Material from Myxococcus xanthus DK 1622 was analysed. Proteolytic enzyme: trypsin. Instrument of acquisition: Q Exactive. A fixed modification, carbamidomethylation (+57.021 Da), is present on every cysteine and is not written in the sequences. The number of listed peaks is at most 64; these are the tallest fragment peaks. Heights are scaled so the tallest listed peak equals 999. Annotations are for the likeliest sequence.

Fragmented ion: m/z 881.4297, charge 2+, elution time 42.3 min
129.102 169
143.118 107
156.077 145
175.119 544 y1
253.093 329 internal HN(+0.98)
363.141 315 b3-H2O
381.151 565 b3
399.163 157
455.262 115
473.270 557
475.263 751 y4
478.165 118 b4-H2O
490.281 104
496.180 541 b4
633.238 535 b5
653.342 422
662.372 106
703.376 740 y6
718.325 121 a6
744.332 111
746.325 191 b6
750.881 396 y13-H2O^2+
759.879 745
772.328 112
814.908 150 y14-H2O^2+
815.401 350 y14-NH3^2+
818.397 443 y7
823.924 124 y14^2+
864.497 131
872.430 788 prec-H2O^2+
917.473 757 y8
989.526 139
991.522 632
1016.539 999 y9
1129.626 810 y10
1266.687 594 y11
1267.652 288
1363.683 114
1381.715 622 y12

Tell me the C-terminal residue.
Residue: arginine (R).

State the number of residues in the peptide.
15 residues long.

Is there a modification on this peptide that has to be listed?
Yes, specifically deamidation on N4.

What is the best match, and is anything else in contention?
DQHN(+0.98)HIVVDLDNVSR
Confidence: 99%
Competing matches: none found

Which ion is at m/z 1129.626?
The peak at m/z 1129.626 is y10: the last 10 residues (IVVDLDNVSR), charge 1+.

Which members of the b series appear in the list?
b3, b4, b5 and b6.

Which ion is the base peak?
mz=1016.539; ion=y9; description=the last 9 residues (VVDLDNVSR), charge 1+